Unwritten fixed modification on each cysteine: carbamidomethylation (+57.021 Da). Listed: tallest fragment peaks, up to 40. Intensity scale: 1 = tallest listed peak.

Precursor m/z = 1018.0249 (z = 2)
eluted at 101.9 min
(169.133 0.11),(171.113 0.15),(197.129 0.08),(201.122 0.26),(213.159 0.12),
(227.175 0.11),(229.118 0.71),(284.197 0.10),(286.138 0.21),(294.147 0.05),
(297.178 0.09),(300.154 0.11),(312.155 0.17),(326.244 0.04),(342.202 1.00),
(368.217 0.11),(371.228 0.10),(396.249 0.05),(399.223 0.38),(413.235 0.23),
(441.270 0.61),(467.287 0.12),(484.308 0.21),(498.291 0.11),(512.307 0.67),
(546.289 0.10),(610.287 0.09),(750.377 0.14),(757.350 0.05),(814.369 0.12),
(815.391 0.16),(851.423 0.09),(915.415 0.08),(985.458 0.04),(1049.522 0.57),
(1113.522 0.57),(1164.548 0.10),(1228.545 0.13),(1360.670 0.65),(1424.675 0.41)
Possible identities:
1. DLLVAVPVDPTTGFSTQM(+15.99)K (99%)
Modifications: oxidation on M18; Share of listed intensity explained: 83%; Cleavages seen: 12 of 18
Assignments:
169.133,int. VP-CO
171.113,int. VA
197.129,int. VP
201.122,a2
213.159,int. LV
227.175,int. LL
229.118,b2
284.197,int. LVA
294.147,y2
300.154,int. PTT
312.155,int. PVD
326.244,int. LLV
342.202,b3
441.270,b4
484.308,a5
512.307,b5
546.289,y5-CH4SO
610.287,y5
750.377,y7-CH4SO
757.350,y6
814.369,y7
851.423,y8-CH4SO
915.415,y8
1049.522,y10-CH4SO
1113.522,y10
1164.548,y11-CH4SO
1228.545,y11
1360.670,y13-CH4SO
1424.675,y13

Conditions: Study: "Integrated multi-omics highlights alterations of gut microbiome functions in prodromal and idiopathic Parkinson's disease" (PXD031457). Conditions of this sample: organism: human gut metagenome; material: feces. Proteins were proteolysed with trypsin. The measurements were made on Q Exactive HF.